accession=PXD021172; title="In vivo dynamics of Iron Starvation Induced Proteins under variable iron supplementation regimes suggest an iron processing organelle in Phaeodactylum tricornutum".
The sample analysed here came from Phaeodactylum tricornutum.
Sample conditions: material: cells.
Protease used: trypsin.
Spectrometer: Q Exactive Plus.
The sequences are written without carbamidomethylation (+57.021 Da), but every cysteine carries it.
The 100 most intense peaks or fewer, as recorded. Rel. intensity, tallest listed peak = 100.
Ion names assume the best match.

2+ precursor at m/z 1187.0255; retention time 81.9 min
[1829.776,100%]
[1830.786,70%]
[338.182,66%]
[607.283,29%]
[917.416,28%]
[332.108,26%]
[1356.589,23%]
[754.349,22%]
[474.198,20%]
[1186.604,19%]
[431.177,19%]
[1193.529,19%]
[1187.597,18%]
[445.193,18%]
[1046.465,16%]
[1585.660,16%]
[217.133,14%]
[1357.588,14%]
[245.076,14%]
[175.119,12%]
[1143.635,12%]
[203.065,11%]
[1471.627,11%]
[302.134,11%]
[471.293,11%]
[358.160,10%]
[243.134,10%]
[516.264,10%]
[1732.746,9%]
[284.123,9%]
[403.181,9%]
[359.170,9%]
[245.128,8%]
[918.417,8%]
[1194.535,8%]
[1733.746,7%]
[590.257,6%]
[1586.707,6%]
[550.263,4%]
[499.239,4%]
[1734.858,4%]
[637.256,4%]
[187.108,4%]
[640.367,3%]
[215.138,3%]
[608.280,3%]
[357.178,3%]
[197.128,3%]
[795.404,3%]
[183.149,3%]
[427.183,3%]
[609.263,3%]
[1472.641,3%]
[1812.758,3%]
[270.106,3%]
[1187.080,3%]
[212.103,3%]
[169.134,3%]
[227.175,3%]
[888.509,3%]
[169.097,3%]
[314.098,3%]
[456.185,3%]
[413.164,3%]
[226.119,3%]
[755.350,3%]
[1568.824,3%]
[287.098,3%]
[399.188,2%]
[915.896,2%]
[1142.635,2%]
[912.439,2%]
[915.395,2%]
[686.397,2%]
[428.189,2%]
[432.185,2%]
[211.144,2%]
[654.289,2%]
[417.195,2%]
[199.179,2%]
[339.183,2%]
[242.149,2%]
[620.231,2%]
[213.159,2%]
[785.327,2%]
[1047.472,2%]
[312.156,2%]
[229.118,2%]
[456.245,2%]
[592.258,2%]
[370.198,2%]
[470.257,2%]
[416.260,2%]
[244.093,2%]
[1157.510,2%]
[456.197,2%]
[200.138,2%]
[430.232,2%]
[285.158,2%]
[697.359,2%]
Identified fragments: y1 = 175.119, y2 = 338.182, y4 = 550.263, y5 = 607.283, y6 = 754.349, y7 = 917.416, y8 = 1046.465, y9 = 1193.529, y10 = 1356.589, y11 = 1471.627, y12 = 1585.660, y13 = 1732.746, y14 = 1829.776, y14^2 = 915.395, b2 = 187.108, b3 = 302.134, b4 = 431.177, y5-NH3 = 590.257, y14-NH3 = 1812.758, b2-H2O = 169.097, b3-H2O = 284.123, b4-H2O = 413.164, a4 = 403.181, internal-LP-CO = 183.149, internal-SD = 203.065, internal-LP = 211.144, internal-EL-CO = 215.138, internal-PF-CO = 217.133, internal-EL = 243.134, internal-DE = 245.076, internal-PF = 245.128, internal-GPD = 270.106, internal-SDE-H2O = 314.098, internal-SDE = 332.108, internal-DEL = 358.160, internal-PFN = 359.170, internal-SDEL = 445.193, internal-PFND = 474.198, y2 13C = 339.183, y5 13C = 608.280, y6 13C = 755.350, y14^2 13C = 915.896, y7 13C = 918.417, y8 13C = 1047.472, y9 13C = 1194.535, y10 13C = 1357.588, y11 13C = 1472.641, y13 13C = 1733.746, y14 13C = 1830.786
Best candidate: VSDELPFNDYFEYFGPDYR
Estimated confidence: 99%
PTMs: none
Chemical formula: C112H145N23O35
Calculated mass: 2372.0273 Da
Intensity explained: 79%
Bond coverage: 16 of 18
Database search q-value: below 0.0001
Observed mass: 2372.036 Da
Order not shown by the fragments: V1-S2, P16-D17